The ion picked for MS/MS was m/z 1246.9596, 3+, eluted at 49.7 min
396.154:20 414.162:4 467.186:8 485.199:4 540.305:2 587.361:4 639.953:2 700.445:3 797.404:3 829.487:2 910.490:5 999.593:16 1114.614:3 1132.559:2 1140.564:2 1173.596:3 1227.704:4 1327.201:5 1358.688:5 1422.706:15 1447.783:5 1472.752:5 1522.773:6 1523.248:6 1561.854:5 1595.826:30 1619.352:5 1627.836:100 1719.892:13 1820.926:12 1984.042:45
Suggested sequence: [-17.0265]-QSQSAPLTVEEQIM[+15.9949]TIYTGTNGYLDGLEIGQVRK (prob. 0.90)
Modified residues: cyclisation to pyroglutamate on the N-terminus and oxidation on M14; Molecular formula: C162H260N42O57S; Calculated monoisotopic mass: 3737.8458 Da; Intensity explained: 73%; Backbone bonds with an ion: 13 of 33; Protein match: ATP synthase subunit alpha, chloroplastic (atpA, P56757); Position in protein: 423-456; Precursor neutral mass: 3737.857 Da
Peak assignments: 396.15 (b4-H2O), 414.16 (b4), 467.19 (b5-H2O), 485.20 (b5), 540.31 (int PLTVE), 587.36 (y5), 700.45 (y6), 829.49 (y7), 999.59 (y9), 1114.61 (y10), 1227.70 (y11), 1422.71 (y25++), 1447.78 (y13), 1522.77 (y27++), 1595.83 (y29-CH4SO++), 1627.84 (y29++), 1719.89 (y16), 1820.93 (y17)

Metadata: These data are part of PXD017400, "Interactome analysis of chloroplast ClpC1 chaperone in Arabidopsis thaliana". The sample was obtained from Arabidopsis thaliana. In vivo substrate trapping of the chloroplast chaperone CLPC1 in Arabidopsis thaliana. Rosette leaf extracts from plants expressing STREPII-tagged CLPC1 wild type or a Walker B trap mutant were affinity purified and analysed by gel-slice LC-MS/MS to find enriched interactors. Experimental condition: material: rosette leaf, StrepTactin affinity eluate. The protease used was trypsin. Analysis was carried out on Q Exactive.